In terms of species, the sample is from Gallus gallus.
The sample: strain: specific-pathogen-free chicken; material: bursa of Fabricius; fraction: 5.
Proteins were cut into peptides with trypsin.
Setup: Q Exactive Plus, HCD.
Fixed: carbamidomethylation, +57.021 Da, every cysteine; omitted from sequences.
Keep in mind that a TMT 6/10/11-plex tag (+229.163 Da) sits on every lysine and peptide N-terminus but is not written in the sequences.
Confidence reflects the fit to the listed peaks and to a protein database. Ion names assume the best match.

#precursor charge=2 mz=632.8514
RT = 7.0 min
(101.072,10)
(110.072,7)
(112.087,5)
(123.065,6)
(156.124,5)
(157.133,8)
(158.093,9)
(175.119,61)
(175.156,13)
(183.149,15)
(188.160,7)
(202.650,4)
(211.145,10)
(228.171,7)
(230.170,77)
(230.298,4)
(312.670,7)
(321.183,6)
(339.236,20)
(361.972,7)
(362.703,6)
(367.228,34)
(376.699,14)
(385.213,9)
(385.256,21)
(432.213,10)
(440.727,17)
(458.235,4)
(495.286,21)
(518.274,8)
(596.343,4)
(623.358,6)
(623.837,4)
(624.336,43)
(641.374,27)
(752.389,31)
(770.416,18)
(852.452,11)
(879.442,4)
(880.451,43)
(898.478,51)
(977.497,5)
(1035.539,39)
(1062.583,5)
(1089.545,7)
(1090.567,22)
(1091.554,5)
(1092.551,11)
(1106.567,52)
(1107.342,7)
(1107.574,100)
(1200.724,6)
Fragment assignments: {"101.072": "imm Q", "110.072": "imm H", "112.087": "imm R-17", "158.093": "y1-17", "175.119": "y1", "183.149": "PL-28 internal", "211.145": "PL internal", "230.170": "tag ion", "339.236": "a1", "367.228": "b1", "376.699": "b4^2", "385.256": "y3", "432.213": "b5-17^2", "440.727": "b5^2", "495.286": "b2", "596.343": "a3", "623.837": "parent-18^2", "624.336": "b3", "641.374": "y5", "752.389": "b4", "770.416": "y6", "852.452": "a5", "880.451": "b5", "898.478": "y7", "977.497": "b6"}
Possible sequences: {"HQEQQPLR": 0.99}
Modifications: only the fixed ones
Formula: C51[13C]4H90N17[15N]O16
Error: -0.3 ppm
Cleavages seen: 7 of 7
Taxon: Gallus gallus
Measured neutral mass: 1263.688 Da
Residues the ladder does not order: none